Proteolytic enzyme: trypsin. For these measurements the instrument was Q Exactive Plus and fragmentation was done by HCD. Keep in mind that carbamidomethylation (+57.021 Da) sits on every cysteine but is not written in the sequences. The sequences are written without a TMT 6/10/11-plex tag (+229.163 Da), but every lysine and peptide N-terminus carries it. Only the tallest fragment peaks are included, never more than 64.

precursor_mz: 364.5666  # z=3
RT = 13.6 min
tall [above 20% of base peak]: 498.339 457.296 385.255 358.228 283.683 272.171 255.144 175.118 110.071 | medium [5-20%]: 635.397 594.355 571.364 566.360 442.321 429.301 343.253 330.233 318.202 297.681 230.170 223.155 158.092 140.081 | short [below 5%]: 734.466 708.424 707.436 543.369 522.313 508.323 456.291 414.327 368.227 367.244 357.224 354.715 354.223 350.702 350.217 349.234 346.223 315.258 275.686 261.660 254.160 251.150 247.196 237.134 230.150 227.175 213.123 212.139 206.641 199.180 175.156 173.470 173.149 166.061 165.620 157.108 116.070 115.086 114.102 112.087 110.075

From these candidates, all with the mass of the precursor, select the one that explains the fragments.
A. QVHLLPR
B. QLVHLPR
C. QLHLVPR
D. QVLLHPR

A, that is, QVHLLPR.

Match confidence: 99%
Annotation: 110.07 H immonium, 112.09 R-NH3 immonium, 157.11 y(1)-H2O, 158.09 y(1)-NH3, 175.12 y(1), 199.18 internal LL-CO, 223.16 internal HL-CO, 227.18 internal LL, 230.17 intact tag, 237.13 internal VH, 251.15 internal HL, 254.16 y(2)-H2O, 255.14 y(2)-NH3, 272.17 y(2), 297.68 b(3)++, 318.20 y(5)++, 330.23 a(1), 350.22 internal VHL, 354.22 b(4)++, 358.23 b(1), 367.24 y(3)-H2O, 368.23 y(3)-NH3, 385.26 y(3), 429.30 a(2), 457.30 b(2), 498.34 y(4), 566.36 a(3), 594.36 b(3), 635.40 y(5), 707.44 b(4), 734.47 y(6)